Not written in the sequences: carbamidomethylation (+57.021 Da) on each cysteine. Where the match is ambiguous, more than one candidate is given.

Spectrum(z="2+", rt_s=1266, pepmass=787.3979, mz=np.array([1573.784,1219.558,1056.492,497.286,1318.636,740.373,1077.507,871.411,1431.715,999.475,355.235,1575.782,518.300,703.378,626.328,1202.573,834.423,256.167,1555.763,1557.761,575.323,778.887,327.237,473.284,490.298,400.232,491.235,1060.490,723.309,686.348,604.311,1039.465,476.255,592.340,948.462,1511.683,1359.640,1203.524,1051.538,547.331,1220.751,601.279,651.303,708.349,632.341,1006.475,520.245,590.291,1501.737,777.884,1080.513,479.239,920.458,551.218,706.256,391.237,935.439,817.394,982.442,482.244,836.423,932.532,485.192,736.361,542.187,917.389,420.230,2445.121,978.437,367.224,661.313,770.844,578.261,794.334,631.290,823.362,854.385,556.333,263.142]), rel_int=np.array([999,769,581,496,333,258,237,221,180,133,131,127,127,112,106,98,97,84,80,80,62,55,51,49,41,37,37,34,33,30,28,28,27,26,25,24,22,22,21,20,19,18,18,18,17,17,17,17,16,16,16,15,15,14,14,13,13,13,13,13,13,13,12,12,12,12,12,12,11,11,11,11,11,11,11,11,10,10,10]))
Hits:
1) AALVYGQMNEPPGAR | very strong, 99%
Elemental formula: C68H108N20O21S
Calculated monoisotopic mass: 1572.7719 Da
Cleavages seen: 10 of 14
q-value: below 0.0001
Protein match: ATP synthase subunit beta (AM587_10013144, W2GK80)
Location: 237-251
Taxon: Phytophthora nicotianae
Neutral mass: 1572.781 Da
Marked peaks:
ion	m/z
b3	256.167
int VY	263.142
b4	355.235
y4	400.232
y9-H2O++	491.235
y5	497.286
b5	518.300
b6	575.323
y11-H2O++	601.279
y6	626.328
y12-NH3++	651.303
b7-NH3	686.348
b7	703.378
y7	740.373
parent-NH3++	778.887
b8-NH3	817.394
b8	834.423
y8-NH3	854.385
y8	871.411
b9	948.462
y9-NH3	982.442
y9	999.475
y10-NH3	1039.465
y10	1056.492
b10-NH3	1060.490
b10	1077.507
y11	1219.558
y12	1318.636
y13	1431.715
parent	1573.784

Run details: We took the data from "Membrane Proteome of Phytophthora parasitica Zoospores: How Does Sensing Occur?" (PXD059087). The sample was prepared from Phytophthora nicotianae. Conditions of this sample: material: zoospore flagella membrane fraction; time: zoospore stage; medium: V8 liquid medium, then 2% water agar for 7 days, zoospores released in water; extract: membrane-enriched (Mem-PER), SDS-PAGE gel band in-gel tryptic digest. Enzyme: trypsin. Acquisition instrument: timsTOF Pro.